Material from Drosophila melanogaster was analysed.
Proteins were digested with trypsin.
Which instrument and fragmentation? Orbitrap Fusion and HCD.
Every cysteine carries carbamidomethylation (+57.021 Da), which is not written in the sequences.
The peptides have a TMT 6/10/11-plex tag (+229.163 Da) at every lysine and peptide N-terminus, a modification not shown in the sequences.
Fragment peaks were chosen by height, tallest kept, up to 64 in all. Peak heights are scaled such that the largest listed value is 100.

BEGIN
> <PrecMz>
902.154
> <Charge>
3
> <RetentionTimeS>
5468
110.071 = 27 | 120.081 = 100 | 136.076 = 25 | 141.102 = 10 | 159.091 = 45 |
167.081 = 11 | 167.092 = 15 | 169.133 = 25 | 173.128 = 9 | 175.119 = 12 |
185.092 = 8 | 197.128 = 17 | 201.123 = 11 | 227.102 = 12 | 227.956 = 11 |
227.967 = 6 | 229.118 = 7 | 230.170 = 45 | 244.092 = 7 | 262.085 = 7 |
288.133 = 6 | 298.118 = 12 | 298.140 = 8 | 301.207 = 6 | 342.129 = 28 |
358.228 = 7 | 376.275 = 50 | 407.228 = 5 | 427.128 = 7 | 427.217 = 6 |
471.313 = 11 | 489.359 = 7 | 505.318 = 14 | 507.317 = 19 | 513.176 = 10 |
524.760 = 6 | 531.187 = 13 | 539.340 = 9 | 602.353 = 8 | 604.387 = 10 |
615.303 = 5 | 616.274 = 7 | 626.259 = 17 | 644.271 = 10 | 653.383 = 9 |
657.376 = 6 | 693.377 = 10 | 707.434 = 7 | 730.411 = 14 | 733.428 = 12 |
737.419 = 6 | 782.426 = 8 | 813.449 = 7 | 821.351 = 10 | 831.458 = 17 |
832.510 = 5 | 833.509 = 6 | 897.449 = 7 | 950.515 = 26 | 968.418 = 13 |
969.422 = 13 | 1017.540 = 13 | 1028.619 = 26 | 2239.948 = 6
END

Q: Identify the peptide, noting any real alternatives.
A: QIMQTWTEQMGLPVVEVEK
Est. probability: 99%
Other possibilities: none

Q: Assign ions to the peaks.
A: 376.275: y1; 230.170: tag ion; 159.091: imm W; 1028.619: y7; 831.458: b5; 730.411: b4; 505.318: y2; 1017.540: b6; 733.428: y4; 471.313: b2; 604.387: y3; 602.353: b3; 813.449: b5-H2O; 358.228: b1

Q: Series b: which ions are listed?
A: b1, b2, b3, b4, b5 and b6.